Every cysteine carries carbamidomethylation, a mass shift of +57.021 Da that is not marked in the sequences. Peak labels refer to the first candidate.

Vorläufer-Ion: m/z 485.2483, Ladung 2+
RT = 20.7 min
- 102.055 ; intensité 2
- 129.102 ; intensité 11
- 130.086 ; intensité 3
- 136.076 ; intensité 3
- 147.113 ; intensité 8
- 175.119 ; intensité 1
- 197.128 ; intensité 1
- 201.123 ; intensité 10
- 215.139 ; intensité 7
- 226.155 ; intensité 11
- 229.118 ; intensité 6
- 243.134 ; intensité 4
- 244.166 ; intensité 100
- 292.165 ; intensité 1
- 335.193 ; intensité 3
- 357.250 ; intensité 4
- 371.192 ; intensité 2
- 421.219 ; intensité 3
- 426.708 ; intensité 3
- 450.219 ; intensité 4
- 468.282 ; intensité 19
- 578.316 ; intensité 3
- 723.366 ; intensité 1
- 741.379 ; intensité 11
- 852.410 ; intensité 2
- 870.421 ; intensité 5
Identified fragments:
  741.379 y6
  129.102 y1-18
  201.123 a2
  147.113 y1
  229.118 b2
  870.421 y7
  450.219 y4
  578.316 y5
  426.708 y7-18^2+
  136.076 immonium Y
  130.086 y1-17
  335.193 y3
  102.055 immonium E
  371.192 y6^2+
  852.410 y7-18
  723.366 y6-18
Candidate: VEYKDSTK - 99%
Mods: none
Mass error: +0.6 ppm
Explained intensity: 34%
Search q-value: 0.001
Precursor neutral mass: 968.482 Da
Termini: one end was not made by the enzyme
Residues the ladder does not order: S6-T7

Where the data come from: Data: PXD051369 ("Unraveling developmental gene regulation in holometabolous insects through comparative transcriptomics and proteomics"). In terms of species, the sample is from Bombyx mori. The peptides result from digestion with trypsin. The peptide ions were fragmented by HCD; the mass spectrometer was Orbitrap Exploris 480.